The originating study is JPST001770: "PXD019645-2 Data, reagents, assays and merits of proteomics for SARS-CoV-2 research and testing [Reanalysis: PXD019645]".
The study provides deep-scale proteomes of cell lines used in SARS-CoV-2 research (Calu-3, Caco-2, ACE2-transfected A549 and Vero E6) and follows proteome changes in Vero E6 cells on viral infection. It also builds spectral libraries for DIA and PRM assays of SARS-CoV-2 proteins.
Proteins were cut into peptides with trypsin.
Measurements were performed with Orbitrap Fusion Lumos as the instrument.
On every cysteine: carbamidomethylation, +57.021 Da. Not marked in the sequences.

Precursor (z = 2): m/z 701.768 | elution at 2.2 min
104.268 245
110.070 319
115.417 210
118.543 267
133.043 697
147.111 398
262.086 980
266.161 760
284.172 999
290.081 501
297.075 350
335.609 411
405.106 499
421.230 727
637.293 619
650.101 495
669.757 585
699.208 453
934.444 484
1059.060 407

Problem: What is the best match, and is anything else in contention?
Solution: CEDCGM(ox)NVHHK (confident)

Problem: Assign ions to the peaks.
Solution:
  147.111 y1 +K
  284.172 y2 +H
  421.230 y3 +H
  290.081 b2 +CE
  405.106 b3 +D
  266.161 y2-H2O
  133.043 a1
  262.086 a2
  110.070 immonium H

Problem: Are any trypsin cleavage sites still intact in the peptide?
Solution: Zero missed sites.

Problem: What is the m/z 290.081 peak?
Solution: The ion b2 accounts for m/z 290.081: the first 2 residues (CE), charge 1+.

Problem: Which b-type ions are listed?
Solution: b2 and b3.